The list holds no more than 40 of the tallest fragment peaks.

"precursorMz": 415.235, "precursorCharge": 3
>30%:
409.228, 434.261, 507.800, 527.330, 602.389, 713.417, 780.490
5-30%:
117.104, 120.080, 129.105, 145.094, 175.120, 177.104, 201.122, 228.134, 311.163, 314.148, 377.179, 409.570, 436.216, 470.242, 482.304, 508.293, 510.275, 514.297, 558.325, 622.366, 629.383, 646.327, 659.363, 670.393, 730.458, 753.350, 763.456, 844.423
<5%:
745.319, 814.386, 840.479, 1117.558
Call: QTFSPRPALAR
ID confidence: 99%
Matched intensity: 44%
Assigned peaks:
m/z 175.120: y1
m/z 527.330: y5
m/z 780.490: y7
m/z 434.261: y8++
m/z 507.800: y9++
m/z 558.325: y10++
m/z 377.179: b3
m/z 763.456: y7-NH3
m/z 409.228: precursor-H2O+++
m/z 120.080: Imm-F

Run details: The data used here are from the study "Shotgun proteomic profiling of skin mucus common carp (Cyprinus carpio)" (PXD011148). Sampled organism(s): Cyprinus carpio. The sample: material: skin mucus; treatment: Ichthyophthirius multifiliis exposure by cohabitation; time: 1 day post-exposure; group: exposed 1 day. The protease used was trypsin. Acquisition was done on TripleTOF 5600.